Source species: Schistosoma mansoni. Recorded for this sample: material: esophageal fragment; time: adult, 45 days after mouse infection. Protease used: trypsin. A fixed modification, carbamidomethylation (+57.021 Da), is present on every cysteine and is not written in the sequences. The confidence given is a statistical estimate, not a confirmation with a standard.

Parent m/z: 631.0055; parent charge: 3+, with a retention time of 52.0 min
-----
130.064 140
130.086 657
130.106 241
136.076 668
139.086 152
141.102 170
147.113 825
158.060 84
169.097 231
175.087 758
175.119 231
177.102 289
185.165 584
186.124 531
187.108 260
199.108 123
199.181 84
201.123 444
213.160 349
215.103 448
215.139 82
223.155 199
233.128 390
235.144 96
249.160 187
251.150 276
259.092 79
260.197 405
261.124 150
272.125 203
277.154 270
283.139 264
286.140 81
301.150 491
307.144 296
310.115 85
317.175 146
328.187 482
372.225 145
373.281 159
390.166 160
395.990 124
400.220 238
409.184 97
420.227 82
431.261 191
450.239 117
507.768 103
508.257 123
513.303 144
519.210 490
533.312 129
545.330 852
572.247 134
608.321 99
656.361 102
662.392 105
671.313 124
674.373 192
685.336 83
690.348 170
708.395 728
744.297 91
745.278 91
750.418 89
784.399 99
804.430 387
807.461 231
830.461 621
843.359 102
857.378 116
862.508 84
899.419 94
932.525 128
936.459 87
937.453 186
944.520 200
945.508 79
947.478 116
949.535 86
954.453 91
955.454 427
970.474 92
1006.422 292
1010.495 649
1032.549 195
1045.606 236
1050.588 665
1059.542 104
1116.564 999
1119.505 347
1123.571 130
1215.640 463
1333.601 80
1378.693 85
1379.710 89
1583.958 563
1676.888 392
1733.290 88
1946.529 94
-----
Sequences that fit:
  GKDVLYVGDHVYGDILK - 0.99
Modifications: none
Precursor mass error: +3.1 ppm
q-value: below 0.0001
Protein: Putative cytosolic purine 5-nucleotidase (A0A3Q0KP95)
Protein positions: 330-346
Residues whose order the peaks leave open: G1-K2, G13-D14
Peak labels: 147.113 [y1 +K], 260.197 [y2 +L], 373.281 [y3 +I], 545.330 [y5 +GD], 708.395 [y6 +Y], 807.461 [y7 +V], 944.520 [y8 +H], 1059.542 [y9 +D], 1116.564 [y10 +G], 1215.640 [y11 +V], 608.321 [y11^2+], 1378.693 [y12 +Y], 186.124 [b2 +GK], 301.150 [b3 +D], 400.220 [b4 +V], 513.303 [b5 +L], 947.478 [b9], 130.086 [y1-NH3], 169.097 [b2-NH3], 283.139 [b3-H2O], 372.225 [a4], 272.125 [internal VGD], 286.140 [internal GDI], 310.115 [internal GDH], 328.187 [internal DVL], 409.184 [internal VGDH], 136.076 [immonium Y]
Probably mixed in: IVTSSILVMTAK, 2+, precursor 631.87. Ions: 213.160 [b2], 450.239 [y4], 662.392 [y6], 862.508 [y8], 949.535 [y9], 1050.588 [y10]